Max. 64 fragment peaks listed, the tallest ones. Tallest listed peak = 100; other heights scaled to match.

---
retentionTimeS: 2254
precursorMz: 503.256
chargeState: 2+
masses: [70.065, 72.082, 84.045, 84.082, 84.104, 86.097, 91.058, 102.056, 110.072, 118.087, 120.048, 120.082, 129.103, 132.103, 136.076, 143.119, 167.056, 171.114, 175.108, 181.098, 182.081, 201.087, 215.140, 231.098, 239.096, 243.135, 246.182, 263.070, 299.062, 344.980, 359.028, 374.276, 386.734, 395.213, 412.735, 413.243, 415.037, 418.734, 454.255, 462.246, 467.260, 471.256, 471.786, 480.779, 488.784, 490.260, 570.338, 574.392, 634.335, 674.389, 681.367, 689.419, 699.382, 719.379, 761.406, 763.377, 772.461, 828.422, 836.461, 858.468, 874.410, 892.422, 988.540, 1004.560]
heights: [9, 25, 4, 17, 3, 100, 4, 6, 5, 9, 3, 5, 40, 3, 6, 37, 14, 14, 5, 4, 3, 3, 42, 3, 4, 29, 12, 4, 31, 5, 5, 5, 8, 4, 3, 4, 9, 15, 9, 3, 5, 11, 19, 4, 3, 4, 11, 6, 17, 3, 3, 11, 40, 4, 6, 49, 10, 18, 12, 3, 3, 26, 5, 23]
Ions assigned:
y1 +V: 118.087
y2 +G: 175.108
y6: 634.335
y7 +E: 763.377
y8 +E: 892.422
b2 +IE: 243.135
y6-CH4SO: 570.338
y7-CH4SO: 699.382
y8-CH4SO: 828.422
y8-H2O: 874.410
a2: 215.140
precursor-CH4SO(2+): 471.256
Imm-V: 72.082
Imm-E-H2O: 84.045
Imm-L/I: 86.097
Imm-E: 102.056
Peptide candidates:
* IEEGM(+15.99)RVGV (99%)
Chemical formula: C41H72N12O15S
Calculated monoisotopic mass: 1004.4961 Da
Bond coverage: 5 of 8
Taxon: Homo sapiens
Precursor neutral mass: 1004.497 Da
Probable second peptide in the scan: GLM(+15.99)DTVKKV (2+), giving b2 171.114, y2 246.182, y3 374.276, y5 574.392, y6 689.419, y7 836.461

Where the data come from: Material from Homo sapiens was analysed. Recorded for this sample: extract: MHC class I immunoprecipitated peptides. Proteolytic digestion was not part of the sample preparation. Run on orbitrap.